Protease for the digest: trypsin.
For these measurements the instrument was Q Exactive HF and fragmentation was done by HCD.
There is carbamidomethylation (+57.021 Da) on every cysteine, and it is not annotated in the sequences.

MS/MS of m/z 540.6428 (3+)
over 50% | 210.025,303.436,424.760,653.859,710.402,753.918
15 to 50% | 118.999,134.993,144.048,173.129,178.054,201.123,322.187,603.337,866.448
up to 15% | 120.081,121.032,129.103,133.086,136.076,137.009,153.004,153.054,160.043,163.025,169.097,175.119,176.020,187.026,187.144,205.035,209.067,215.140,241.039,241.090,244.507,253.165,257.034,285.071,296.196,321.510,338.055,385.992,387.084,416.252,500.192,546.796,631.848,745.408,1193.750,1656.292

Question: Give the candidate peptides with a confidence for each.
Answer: LSLTIEDLRKEFR
Match confidence: 0.99

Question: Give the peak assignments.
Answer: 753.92 -> y12++ | 653.86 -> y10++ | 710.40 -> y11++ | 424.76 -> y6++ | 603.34 -> y9++ | 322.19 -> y2 | 173.13 -> a2 | 201.12 -> b2 | 175.12 -> y1 | 187.14 -> internal LT-CO | 546.80 -> y8++ | 745.41 -> y12-NH3++ | 215.14 -> internal LT | 296.20 -> b3-H2O | 120.08 -> imm. F

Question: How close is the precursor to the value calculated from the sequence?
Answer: Calculated m/z: 540.6420; error: +1.4 ppm.

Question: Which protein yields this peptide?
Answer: Male-specific lethal 1 (Dvir\msl-1, B4LSK2), residues 156 to 168.